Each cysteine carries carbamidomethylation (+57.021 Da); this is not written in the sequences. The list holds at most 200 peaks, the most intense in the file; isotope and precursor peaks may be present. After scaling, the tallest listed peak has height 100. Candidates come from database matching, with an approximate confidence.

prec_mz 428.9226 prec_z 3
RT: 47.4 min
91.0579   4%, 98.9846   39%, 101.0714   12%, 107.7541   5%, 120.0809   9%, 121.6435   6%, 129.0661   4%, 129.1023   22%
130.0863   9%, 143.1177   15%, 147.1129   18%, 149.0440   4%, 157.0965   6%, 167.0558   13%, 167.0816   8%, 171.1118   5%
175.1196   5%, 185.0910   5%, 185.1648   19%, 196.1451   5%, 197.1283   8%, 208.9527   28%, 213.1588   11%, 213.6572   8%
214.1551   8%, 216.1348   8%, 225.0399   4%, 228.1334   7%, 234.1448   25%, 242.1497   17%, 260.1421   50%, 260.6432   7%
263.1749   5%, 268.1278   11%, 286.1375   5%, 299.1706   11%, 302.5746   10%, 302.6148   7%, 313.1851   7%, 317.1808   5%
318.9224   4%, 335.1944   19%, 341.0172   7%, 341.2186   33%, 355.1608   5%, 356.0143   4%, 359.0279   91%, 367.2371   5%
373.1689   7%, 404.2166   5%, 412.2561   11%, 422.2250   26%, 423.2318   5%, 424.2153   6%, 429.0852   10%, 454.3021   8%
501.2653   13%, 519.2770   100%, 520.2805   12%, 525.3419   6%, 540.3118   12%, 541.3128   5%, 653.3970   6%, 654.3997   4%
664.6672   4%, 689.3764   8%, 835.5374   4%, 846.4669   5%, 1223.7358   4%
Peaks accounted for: 101.0714 immonium Q; 129.0661 AG internal; 129.1023 y1-H2O; 130.0863 y1-NH3; 143.1177 GL-CO internal; 147.1129 y1; 157.0965 PS-CO internal; 167.0816 PS-H2O internal; 171.1118 GL internal; 185.0910 PS internal; 185.1648 a2; 213.1588 b2; 214.1551 IQ-CO internal; 216.1348 y2-H2O; 234.1448 y2; 242.1497 IQ internal; 260.1421 y5²⁺; 260.6432 y5²⁺ M+1; 268.1278 PST-H2O internal; 286.1375 PST internal; 313.1851 QIA internal; 317.1808 y3-H2O; 335.1944 y3; 341.2186 b3; 373.1689 PSTS internal; 404.2166 y4-H2O; 422.2250 y4; 423.2318 y4 M+1; 454.3021 b4; 501.2653 y5-H2O; 519.2770 y5; 520.2805 y5 M+1; 525.3419 b5; 653.3970 b7; 654.3997 b7 M+1; 689.3764 y7
Peptide candidates:
* VIQIAAGLPSTSK (0.99)
Elemental formula: C57H101N15O18
Monoisotopic mass: 1283.7449 Da
Precursor error: +0.8 ppm
Matched intensity: 60%
Cleavages seen: 11 of 12
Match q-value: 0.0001
Source protein: linoleate 8R-lipoxygenase (ASPBRDRAFT_127895, A0A1L9UH05)
Position in protein: 87-99
Organism: Aspergillus brasiliensis
Residues the ladder does not order: V1-I2

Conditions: Species of origin: Aspergillus brasiliensis CBS 101740. Sample conditions: strain: CBS 101740; material: conidia; treatment: untreated control; dose: 0 J/cm2. Digest: trypsin. The measurements were made on Q Exactive HF.